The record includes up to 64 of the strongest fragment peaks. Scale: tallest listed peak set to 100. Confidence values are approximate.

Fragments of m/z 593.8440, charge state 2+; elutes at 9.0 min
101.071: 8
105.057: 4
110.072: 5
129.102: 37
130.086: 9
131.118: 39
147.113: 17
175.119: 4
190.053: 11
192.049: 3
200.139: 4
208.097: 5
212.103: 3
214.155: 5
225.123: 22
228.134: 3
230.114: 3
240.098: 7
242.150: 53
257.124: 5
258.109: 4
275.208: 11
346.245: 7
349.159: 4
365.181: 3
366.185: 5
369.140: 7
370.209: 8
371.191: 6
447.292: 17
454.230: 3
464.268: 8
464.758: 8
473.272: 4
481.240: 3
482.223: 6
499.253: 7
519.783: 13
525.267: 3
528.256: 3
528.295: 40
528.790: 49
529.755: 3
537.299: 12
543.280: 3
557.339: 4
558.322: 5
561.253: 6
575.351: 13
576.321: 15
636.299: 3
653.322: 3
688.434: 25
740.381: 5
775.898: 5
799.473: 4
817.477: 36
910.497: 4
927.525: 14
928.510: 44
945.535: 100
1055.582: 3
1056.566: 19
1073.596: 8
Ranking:
#1 IQQELQTAKK	0.99
Monoisotopic mass: 1185.6717 Da
Mass error: +1.4 ppm
Explained intensity: 80%
Backbone bonds with an ion: 9 of 9
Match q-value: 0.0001
Organism: Homo sapiens
Order not shown by the fragments: none
Ions assigned: [(147.113, "y1"), (275.208, "y2"), (346.245, "y3"), (447.292, "y4"), (575.351, "y5"), (688.434, "y6"), (817.477, "y7"), (945.535, "y8"), (473.272, "y8²⁺"), (1073.596, "y9"), (537.299, "y9²⁺"), (242.150, "b2"), (370.209, "b3"), (499.253, "b4"), (129.102, "y1-H2O"), (130.086, "y1-NH3"), (557.339, "y5-H2O"), (558.322, "y5-NH3"), (799.473, "y7-H2O"), (927.525, "y8-H2O"), (928.510, "y8-NH3"), (464.268, "y8-H2O²⁺"), (464.758, "y8-NH3²⁺"), (1055.582, "y9-H2O"), (1056.566, "y9-NH3"), (528.295, "y9-H2O²⁺"), (528.790, "y9-NH3²⁺"), (225.123, "b2-NH3"), (481.240, "b4-H2O"), (482.223, "b4-NH3"), (214.155, "a2"), (200.139, "internal AK"), (212.103, "internal QT-H2O"), (230.114, "internal QT"), (240.098, "internal QE-H2O"), (257.124, "internal QQ"), (258.109, "internal QE"), (371.191, "internal QEL"), (101.071, "Q immonium")]

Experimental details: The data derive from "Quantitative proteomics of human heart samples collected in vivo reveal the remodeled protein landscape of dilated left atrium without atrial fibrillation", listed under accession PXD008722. Organism(s): Homo sapiens. Recorded for this sample: material: right atrium biopsy; clinical group: mitral valve regurgitation; fraction: 8. Digested with trypsin. The measurements used Q Exactive as the mass spectrometer and HCD for fragmentation.